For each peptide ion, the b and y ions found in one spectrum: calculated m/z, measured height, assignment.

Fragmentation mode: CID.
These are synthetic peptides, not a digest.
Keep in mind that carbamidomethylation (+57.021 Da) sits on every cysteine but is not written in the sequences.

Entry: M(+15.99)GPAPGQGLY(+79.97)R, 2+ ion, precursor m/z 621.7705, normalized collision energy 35
205.06 2 b2
302.12 7 b3
373.15 21 b4
418.15 5 y2
435.70 12 y7++
470.21 2 b5
471.22 1 y8++
519.74 39 y9++
527.23 2 b6
531.23 4 y3
548.25 5 y10++
588.25 14 y4
655.29 4 b7
773.33 7 y6
825.39 2 b9
870.39 100 y7
941.42 3 y8
1038.48 4 y9
1068.42 1 b10
1095.50 1 y10

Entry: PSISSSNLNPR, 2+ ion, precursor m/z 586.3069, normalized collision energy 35
175.12 3 y1
185.09 7 b2
272.17 27 y2
298.18 10 b3
350.69 1 y6++
385.21 14 b4
386.21 30 y3
394.21 1 y7++
437.72 4 y8++
472.24 7 b5
494.26 8 y9++
499.30 18 y4
537.78 9 y10++
559.27 18 b6
613.34 16 y5
673.32 4 b7
700.37 34 y6
786.40 11 b8
787.41 54 y7
874.44 100 y8
900.44 14 b9
987.52 36 y9
997.49 4 b10
1074.55 14 y10

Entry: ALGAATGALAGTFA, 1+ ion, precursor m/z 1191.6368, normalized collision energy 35
542.29 4 b7
579.31 4 y6
613.33 11 b8
650.35 2 y7
707.37 4 y8
726.41 20 b9
797.45 42 b10
808.42 11 y9
854.47 22 b11
955.52 51 b12
1007.52 4 y12
1102.59 100 b13
1120.60 11 y13

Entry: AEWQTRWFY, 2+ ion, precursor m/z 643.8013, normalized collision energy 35
329.15 6 y2
479.73 2 b7++
515.23 5 y3
543.76 20 y7++
553.26 37 b8++
608.28 15 y8++
616.27 100 b5
671.33 2 y4
772.37 7 b6
900.44 2 y6
958.45 8 b7
1086.52 2 y7
1105.52 7 b8

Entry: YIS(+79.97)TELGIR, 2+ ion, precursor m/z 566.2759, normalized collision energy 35
175.12 9 y1
277.15 32 b2
288.20 16 y2
345.22 29 y3
428.20 2 y7++
444.15 12 b3
458.31 26 y4
484.74 11 y8++
545.20 1 b4
587.35 13 y5
674.24 6 b5
688.40 19 y6
787.33 5 b6
844.35 1 b7
855.40 100 y7
957.43 4 b8
968.48 1 y8

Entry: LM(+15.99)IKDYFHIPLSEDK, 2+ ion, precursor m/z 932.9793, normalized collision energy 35
374.21 2 b3
478.21 7 y4
543.28 4 y9++
591.30 2 y5
617.33 7 b5
688.35 100 y6
746.38 5 y12++
780.40 4 b6
801.44 16 y7
802.92 18 y13++
859.93 36 b14++
876.44 4 y14++
938.49 4 y8
1064.52 9 b8
1085.56 11 y9
1177.61 61 b9
1248.63 14 y10
1363.65 14 y11
1387.74 4 b11
1491.75 4 y12
1603.82 2 b13
1604.83 4 y13

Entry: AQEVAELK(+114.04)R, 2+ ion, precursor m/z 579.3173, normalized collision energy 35
175.12 8 y1
200.10 30 b2
329.15 27 b3
330.20 2 y4++
365.71 2 y5++
415.25 1 y6++
417.26 27 y2
428.21 21 b4
479.77 11 y7++
492.26 3 b8++
499.25 14 b5
530.34 57 y3
543.80 8 y8++
628.29 17 b6
659.38 47 y4
730.42 100 y5
741.38 11 b7
829.49 41 y6
958.53 62 y7
983.52 18 b8

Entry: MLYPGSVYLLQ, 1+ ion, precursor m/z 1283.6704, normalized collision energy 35
408.20 1 b3
536.31 1 y4
649.30 1 b6
748.37 17 b7
876.48 67 y8
911.43 20 b8
1024.52 48 b9
1039.55 30 y9
1137.60 100 b10

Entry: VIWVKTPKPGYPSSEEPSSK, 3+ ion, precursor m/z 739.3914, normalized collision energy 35
213.16 2 b2
234.14 2 y2
399.24 27 b3
418.23 27 y4
474.22 15 y9++
498.31 19 b4
525.33 4 b9++
547.27 10 y5
553.84 6 b10++
555.75 4 y10++
584.26 4 y11++
626.40 12 b5
632.79 27 y12++
635.37 4 b11++
676.31 8 y6
683.90 8 b12++
696.84 15 y13++
727.45 35 b6
745.36 12 y14++
763.35 8 y7
795.89 83 y15++
835.45 6 b15++
850.38 21 y8
859.93 92 y16++
899.97 31 b16++
909.47 60 y17++
947.43 81 y9
948.50 37 b17++
952.60 8 b8
1002.51 100 y18++
1035.53 4 b19++
1059.05 13 y19++
1110.49 4 y10
1167.52 4 y11
1264.57 19 y12
1269.74 8 b11